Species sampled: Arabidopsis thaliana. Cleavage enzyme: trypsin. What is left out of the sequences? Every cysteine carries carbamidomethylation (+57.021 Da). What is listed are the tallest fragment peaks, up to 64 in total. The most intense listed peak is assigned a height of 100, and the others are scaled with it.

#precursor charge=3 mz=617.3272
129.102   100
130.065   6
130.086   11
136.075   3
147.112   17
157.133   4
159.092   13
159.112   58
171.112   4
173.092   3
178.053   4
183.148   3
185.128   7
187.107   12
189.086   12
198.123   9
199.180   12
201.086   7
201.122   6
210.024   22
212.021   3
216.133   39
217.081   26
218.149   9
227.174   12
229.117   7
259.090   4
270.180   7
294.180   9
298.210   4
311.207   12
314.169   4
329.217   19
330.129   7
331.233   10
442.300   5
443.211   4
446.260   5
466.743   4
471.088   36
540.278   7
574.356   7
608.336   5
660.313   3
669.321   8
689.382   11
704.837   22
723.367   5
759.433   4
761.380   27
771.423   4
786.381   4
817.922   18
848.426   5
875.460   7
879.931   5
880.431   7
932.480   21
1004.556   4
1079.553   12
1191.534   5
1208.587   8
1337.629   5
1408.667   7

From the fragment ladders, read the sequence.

Neutral precursor mass: 1848.960 Da, from m/z 617.3272 at charge 3+.

Reading the y ions from the C-terminus, with water plus a proton (19.018) as the start:
y1 147.112: +128.094 = K
y2 218.149: +71.037 = A
y3 331.233: +113.084 = L/I
y4 446.260: +115.027 = D
y5 574.356: +128.096 = K
y6 689.382: +115.026 = D
y7 875.460: +186.078 = W
y8 932.480: +57.020 = G
y9 1079.553: +147.073 = F
y10 1208.587: +129.034 = E
y11 1337.629: +129.042 = E
y12 1408.667: +71.038 = A
Intact peptide (MH+) less the final y ion: 441.30 = an open gap

b series, N-terminal end first, starting from the mass of a proton (1.007):
b2 216.133: +215.126 = possibly K + S
b3 329.217: +113.084 = L/I
b4 442.300: +113.083 = L/I
b? 771.423: +329.123 = an open gap

Combined: <gap 215.126>LLAEEFGWDKDLAK. These steps give only the mass of each gap. Leu and Ile weigh the same, so both are written L.

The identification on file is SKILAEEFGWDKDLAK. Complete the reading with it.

Gap 215.126 -> SK (215.127)
Total: 1848.962 Da calculated, 1848.960 Da from the precursor.

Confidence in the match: firm, 99%
Ion assignments:
147.112	y1
218.149	y2
331.233	y3
446.260	y4
574.356	y5
689.382	y6
875.460	y7
932.480	y8
466.743	y8++
1079.553	y9
540.278	y9++
1208.587	y10
1337.629	y11
669.321	y11++
1408.667	y12
704.837	y12++
761.380	y13++
817.922	y14++
216.133	b2
329.217	b3
442.300	b4
771.423	b7
129.102	y1-H2O
130.086	y1-NH3
201.122	y2-NH3
660.313	y11-H2O++
198.123	b2-H2O
311.207	b3-H2O
157.133	int LA-CO
173.092	int AE-CO
185.128	int LA
199.180	int IL-CO
201.086	int AE
227.174	int IL
229.117	int DL
259.090	int EE
298.210	int ILA
314.169	int LAE
330.129	int AEE
443.211	int LAEE
159.092	Imm-W